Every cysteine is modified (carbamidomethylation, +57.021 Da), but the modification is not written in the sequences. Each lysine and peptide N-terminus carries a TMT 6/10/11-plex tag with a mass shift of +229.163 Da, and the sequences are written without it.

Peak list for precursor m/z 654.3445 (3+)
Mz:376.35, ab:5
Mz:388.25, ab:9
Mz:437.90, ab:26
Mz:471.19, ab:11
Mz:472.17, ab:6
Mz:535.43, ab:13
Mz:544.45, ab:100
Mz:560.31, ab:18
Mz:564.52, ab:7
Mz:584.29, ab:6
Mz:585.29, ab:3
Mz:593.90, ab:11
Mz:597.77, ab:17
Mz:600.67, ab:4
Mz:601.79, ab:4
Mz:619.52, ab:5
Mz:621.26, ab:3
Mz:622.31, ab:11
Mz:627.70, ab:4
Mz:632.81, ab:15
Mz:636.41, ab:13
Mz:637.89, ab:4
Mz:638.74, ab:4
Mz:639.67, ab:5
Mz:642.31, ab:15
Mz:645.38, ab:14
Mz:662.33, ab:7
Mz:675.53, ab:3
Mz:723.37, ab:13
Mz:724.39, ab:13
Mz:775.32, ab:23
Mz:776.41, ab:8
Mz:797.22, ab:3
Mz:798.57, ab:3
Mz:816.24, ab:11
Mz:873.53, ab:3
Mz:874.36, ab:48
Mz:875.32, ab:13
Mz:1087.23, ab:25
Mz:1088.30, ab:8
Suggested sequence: STPFIVPSSPTEQEGR
How sure: probable
Modifications: only the fixed ones; Bond coverage: 5 of 15; From protein: TP53-binding protein 1 (TP53BP1, Q12888); Taxon: Homo sapiens; Precursor neutral mass: 1960.012 Da; Residues whose order the peaks leave open: S1-F4, P7-S9, T11-R16
Labelled peaks:
b5^2+: 388.25
y4-18: 471.19
y10^2+: 544.45
y11^2+: 593.90
b10^2+: 622.31
b4: 662.33
b5: 775.32
b5 13C: 776.41
y7: 816.24
b6: 874.36
b6 13C: 875.32
y10: 1087.23
y10 13C: 1088.30

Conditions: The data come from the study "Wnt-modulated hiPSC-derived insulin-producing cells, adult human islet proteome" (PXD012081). Taxonomy: Homo sapiens. Experimental condition: run type: fraction series; material: hiPSC-derived pancreatic endocrine cells and adult pancreatic islets (mixed in TMT pool); extract: basic pH reversed-phase peptide fraction. Digestion of the proteins employed trypsin. MS2 spectra: CID, acquired on Orbitrap Fusion. Expect fragment mass errors of up to 0.5 m/z.